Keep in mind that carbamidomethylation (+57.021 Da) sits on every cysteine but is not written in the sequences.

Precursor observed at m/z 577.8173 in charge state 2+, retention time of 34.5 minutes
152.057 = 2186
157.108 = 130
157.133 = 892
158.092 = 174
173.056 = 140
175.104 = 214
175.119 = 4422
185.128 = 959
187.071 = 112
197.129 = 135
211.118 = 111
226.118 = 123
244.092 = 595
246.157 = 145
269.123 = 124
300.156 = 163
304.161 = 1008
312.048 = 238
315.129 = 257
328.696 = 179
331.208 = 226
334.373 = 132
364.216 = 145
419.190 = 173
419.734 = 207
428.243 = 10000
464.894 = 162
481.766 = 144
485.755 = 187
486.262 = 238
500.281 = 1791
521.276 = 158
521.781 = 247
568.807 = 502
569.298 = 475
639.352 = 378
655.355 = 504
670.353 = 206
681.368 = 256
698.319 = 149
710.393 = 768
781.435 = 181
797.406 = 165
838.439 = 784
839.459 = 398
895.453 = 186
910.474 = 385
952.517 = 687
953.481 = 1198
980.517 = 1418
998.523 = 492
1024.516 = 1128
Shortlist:
- LADGAARPVER (99%)
Elemental formula: C48H83N17O16
Monoisotopic mass: 1153.6204 Da
Share of listed intensity explained: 79%
Bonds covered: 8 of 10
Assigned peaks:
  175.119 y1
  304.161 y2
  500.281 y4
  328.696 y5²⁺
  364.216 y6²⁺
  428.243 y8²⁺
  485.755 y9²⁺
  521.276 y10²⁺
  185.128 b2
  300.156 b3
  655.355 b7
  980.517 b10
  157.108 y1-H2O
  158.092 y1-NH3
  639.352 y5-NH3
  710.393 y6-NH3
  781.435 y7-NH3
  419.734 y8-NH3²⁺
  953.481 y9-NH3
  1024.516 y10-NH3
  157.133 a2
  952.517 a10
  568.807 precursor-H2O²⁺
  569.298 precursor-NH3²⁺
  173.056 internal DG
  187.071 internal AD
  197.129 internal PV
  244.092 internal ADG
  315.129 internal ADGA

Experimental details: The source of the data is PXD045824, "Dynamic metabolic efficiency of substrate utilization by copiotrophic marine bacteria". The study covers Alteromonas macleodii and Ruegeria pomeroyi DSS-3. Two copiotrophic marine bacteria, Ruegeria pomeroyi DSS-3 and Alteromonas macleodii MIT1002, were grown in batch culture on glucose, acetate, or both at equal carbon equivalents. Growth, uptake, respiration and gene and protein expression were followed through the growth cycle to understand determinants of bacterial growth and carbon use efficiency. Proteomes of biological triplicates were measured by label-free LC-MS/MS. Recorded for this sample: strain: DSS-3; material: cells; medium: glucose + acetate. The protease used was trypsin. Source instrument: Orbitrap Fusion.